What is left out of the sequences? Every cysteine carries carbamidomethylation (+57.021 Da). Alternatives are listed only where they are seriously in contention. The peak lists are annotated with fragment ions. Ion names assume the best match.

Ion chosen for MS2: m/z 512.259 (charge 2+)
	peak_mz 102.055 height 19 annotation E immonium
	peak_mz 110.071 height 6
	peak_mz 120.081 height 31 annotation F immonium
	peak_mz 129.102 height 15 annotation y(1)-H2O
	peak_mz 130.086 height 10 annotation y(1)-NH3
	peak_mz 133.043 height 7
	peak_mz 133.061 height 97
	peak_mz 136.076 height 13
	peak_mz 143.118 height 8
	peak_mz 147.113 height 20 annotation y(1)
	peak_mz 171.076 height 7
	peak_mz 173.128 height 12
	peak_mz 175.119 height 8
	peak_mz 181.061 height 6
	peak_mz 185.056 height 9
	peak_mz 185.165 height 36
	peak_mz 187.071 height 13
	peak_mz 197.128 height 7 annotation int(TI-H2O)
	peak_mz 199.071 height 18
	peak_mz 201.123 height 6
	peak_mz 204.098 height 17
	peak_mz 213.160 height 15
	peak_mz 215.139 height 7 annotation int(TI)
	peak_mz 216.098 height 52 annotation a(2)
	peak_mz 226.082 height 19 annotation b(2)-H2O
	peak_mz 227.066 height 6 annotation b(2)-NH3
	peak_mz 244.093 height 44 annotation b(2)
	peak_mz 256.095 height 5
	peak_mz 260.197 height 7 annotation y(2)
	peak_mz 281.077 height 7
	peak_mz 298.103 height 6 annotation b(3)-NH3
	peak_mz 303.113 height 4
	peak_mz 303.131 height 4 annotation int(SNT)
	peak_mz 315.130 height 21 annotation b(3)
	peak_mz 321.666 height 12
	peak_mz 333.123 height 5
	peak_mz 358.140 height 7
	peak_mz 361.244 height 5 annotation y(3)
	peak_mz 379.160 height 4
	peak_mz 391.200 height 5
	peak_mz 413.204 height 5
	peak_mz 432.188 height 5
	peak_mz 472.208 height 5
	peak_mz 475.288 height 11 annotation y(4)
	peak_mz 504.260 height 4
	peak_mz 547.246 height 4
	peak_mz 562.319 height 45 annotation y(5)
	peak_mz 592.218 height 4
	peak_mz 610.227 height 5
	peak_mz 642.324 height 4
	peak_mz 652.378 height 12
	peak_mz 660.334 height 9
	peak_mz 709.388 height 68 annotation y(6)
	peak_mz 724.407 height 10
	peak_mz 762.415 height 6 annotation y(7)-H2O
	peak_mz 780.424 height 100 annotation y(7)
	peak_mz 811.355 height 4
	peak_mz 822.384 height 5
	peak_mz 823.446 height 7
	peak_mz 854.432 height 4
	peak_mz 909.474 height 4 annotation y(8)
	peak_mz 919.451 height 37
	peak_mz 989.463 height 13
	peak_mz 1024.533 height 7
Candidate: NEAFSNTIK
Estimated probability: 99%
Alternative assignments: none found
Modified residues: none; Molecular formula: C44H70N12O16; Explained intensity: 52%; Precursor neutral mass: 1022.503 Da; Order not shown by the fragments: none

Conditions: The sample derives from Nicotiana benthamiana. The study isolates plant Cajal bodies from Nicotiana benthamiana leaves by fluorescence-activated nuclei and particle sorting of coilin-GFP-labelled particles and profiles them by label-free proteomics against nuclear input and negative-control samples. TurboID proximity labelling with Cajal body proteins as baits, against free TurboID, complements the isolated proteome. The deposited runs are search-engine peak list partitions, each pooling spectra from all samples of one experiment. Sample conditions: material: leaf nuclear fractions and isolated Cajal bodies; extract: fluorescence-activated sorted nuclei and particles, crosslink reversed; method: label-free, Orbitrap Exploris 480, top20 HCD; pooled peak list. Proteins were cut into peptides with trypsin. Where isotope peaks gave a fragment's charge, it was converted to its singly charged m/z.